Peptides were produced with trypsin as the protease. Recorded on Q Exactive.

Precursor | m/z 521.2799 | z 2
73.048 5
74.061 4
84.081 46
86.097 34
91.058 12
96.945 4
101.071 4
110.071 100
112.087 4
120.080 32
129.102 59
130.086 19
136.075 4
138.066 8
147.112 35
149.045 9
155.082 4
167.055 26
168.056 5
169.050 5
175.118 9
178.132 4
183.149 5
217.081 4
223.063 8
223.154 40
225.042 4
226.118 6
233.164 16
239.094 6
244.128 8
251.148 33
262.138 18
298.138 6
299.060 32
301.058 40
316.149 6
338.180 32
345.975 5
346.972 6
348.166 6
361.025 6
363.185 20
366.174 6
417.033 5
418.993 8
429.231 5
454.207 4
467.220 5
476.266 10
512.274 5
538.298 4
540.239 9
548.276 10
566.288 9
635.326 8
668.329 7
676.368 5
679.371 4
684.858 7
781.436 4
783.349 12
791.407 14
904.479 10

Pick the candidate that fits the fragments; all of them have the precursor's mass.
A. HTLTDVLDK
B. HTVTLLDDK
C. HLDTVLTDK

Candidate C: HLDTVLTDK. Number of matched b and y ions: 2 for A, 3 for B and 10 for C.

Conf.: confident
Ion assignments: 147.112 = y_1 | 262.138 = y_2 | 363.185 = y_3 | 476.266 = y_4 | 791.407 = y_7 | 251.148 = b_2 | 366.174 = b_3 | 467.220 = b_4 | 566.288 = b_5 | 679.371 = b_6 | 129.102 = y_1-H2O | 130.086 = y_1-NH3 | 244.128 = y_2-H2O | 348.166 = b_3-H2O | 548.276 = b_5-H2O | 223.154 = a_2 | 338.180 = a_3 | 512.274 = p-H2O++ | 217.081 = internal-DT | 298.138 = internal-DTV-H2O | 316.149 = internal-DTV | 429.231 = internal-LDTV | 74.061 = T immonium | 84.081 = K-NH3 immonium | 86.097 = L/I immonium | 110.071 = H immonium